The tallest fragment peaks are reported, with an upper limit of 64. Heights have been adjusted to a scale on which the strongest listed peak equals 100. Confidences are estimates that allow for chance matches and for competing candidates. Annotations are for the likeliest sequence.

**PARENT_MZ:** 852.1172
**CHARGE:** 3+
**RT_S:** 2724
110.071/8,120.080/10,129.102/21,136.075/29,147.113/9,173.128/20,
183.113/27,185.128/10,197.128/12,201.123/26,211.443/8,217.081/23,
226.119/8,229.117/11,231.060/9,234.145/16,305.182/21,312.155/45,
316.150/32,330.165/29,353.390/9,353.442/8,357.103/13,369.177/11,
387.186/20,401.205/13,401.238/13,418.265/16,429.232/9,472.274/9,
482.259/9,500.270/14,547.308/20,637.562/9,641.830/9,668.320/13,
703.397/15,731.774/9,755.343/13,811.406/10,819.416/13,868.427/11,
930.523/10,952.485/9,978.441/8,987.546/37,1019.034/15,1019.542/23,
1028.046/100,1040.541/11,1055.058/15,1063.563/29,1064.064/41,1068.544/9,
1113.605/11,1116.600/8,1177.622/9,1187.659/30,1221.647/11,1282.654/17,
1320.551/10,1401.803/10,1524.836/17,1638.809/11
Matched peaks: 110.071 imm. H, 120.080 imm. F, 129.102 y1-H2O, 147.113 y1, 173.128 a2, 183.113 b2-H2O, 185.128 int. IA, 201.123 b2, 217.081 int. SE, 226.119 int. APG, 229.117 int. EV, 234.145 y2, 305.182 y3, 312.155 b3-H2O, 316.150 int. SEV, 330.165 b3, 387.186 int. SEVA, 401.205 int. EIAS, 401.238 y4-NH3, 418.265 y4, 429.232 b4, 472.274 a5, 482.259 b5-H2O, 500.270 b5, 547.308 y5, 703.397 y7, 930.523 y9, 987.546 y10, 1019.034 y20-H2O(2+), 1019.542 y20-NH3(2+), 1028.046 y20(2+), 1055.058 y21-NH3(2+), 1063.563 y21(2+), 1064.064 y21(2+) isotope, 1177.622 y23(2+), 1187.659 y12, 1524.836 y15
Ranking:
1. LSEVAPGTFQHSITVGNLGVEIASK [99%]
Modifications: none; Molecular formula: C113H184N30O37; Monoisotopic mass: 2553.3439 Da; Share of listed intensity explained: 72%; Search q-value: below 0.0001; Measured neutral mass: 2553.330 Da; Residues whose order the peaks leave open: L1-S2, P6-Q10, H11-I13, T14-V15, N17-L18, G19-V20

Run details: Sample: Prevotella intermedia ATCC 25611 = DSM 20706. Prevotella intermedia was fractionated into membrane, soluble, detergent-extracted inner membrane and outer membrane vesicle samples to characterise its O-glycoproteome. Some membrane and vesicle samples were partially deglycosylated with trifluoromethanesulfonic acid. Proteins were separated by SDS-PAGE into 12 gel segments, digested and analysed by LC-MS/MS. Experimental condition: strain: ATCC 25611. Peptides were generated by digestion with trypsin. Mass spectrometer used: Orbitrap Fusion Lumos.